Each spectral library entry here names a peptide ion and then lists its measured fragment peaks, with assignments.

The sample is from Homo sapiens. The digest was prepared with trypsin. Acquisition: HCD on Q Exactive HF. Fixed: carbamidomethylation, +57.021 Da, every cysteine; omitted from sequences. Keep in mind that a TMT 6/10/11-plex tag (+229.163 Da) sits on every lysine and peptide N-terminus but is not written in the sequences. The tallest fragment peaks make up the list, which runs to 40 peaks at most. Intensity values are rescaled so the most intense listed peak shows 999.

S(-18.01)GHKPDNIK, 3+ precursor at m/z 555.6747
110.072	208	imm. H
159.133	28	?
173.150	34	?
175.119	31	?
175.156	26	?
176.160	46	?
186.153	78	?
188.160	168	?
209.163	46	?
229.167	48	?
230.170	999	cleaved tag
230.176	39	?
247.197	51	?
264.110	33	?
276.658	36	?
299.192	80	b1
312.195	29	?
313.243	51	?
327.130	30	PDN internal
356.213	45	b2
376.276	210	y1
386.260	28	?
411.771	53	?
425.769	52	b4++
465.277	26	a3
489.360	46	y2
493.272	44	b3
510.299	58	?
523.834	54	?
531.809	77	b6++
588.832	41	b7++
603.403	163	y3
621.367	61	?
693.406	32	?
718.427	86	y4
753.944	31	?
754.443	53	?
815.482	241	y5
888.529	43	?
1261.688	37	?
Confidence in the match: 90%

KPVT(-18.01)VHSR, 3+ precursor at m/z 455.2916
110.072	746	imm. H
112.087	71	imm. R-NH3
158.092	87	y1-NH3
169.134	114	?
175.119	351	y1
176.160	67	?
188.160	116	?
225.098	147	HS internal
230.170	999	cleaved tag
237.135	90	VH internal
247.197	131	?
248.181	107	?
262.151	73	y2
280.166	213	PVT(-18.01) internal
280.220	612	?
294.218	211	b1++
320.172	82	T(-18.01)VH internal
342.744	69	b2++
364.172	56	?
378.281	264	?
382.184	187	y3-NH3
392.279	59	b3++
399.210	144	y3
429.302	108	?
430.299	84	?
432.313	76	?
433.797	781	b4++
469.334	65	?
483.331	151	b5++
498.278	145	y4
559.434	56	a1
581.316	337	y5
587.428	134	b1
603.369	77	?
603.870	118	?
777.436	400	y7
866.587	133	b4
1047.607	61	?
1049.605	97	?
1053.626	74	?
Confidence in the match: 90%

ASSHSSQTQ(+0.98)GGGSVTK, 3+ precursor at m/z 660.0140
110.072	979	imm. H
157.061	128	?
209.053	131	?
209.059	145	?
230.170	812	cleaved tag
292.671	914	?
297.664	137	b4-H2O++
301.207	161	b1
306.669	574	b4++
327.182	211	?
336.187	196	?
341.180	502	b5-H2O++
350.185	780	b5++
370.698	155	?
375.690	226	?
376.276	622	y1
384.695	550	b6-H2O++
388.240	297	b2
393.209	219	?
402.214	160	?
447.276	240	a3
448.725	256	b7-H2O++
457.260	174	b3-H2O
457.730	153	b7++
475.271	906	b3
477.324	999	y2
499.249	287	b8-H2O++
576.392	295	y3
584.335	351	a4
612.331	575	b4
663.424	220	y4
671.367	157	a5
699.362	274	b5
720.445	303	y5
768.384	116	b6-H2O
777.466	232	y6
786.396	132	b6
834.488	704	y7
963.532	159	y8
1064.580	124	y9
Confidence in the match: 99%

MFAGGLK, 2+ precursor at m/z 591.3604
110.072	263	?
120.081	92	imm. F
173.150	59	?
175.119	39	?
175.156	43	?
176.160	52	?
186.153	62	?
188.160	87	?
208.773	35	?
229.167	43	?
230.170	999	cleaved tag
230.177	128	?
248.181	79	?
315.258	38	?
333.156	29	FAGG internal
333.216	170	a1
343.253	58	?
345.197	47	?
361.211	246	b1
376.276	281	y1
480.284	71	a2
489.360	105	y2
508.279	178	b2
551.322	31	a3
559.844	55	?
579.317	112	b3
603.403	93	y4
620.397	39	?
665.363	40	a5
674.440	91	y5
693.359	196	b5
778.447	31	a6
806.439	41	b6
821.508	89	y6
952.549	51	?
964.561	28	?
1023.585	66	?
1024.584	109	?
1026.594	69	?
1027.594	77	?
Confidence in the match: 95%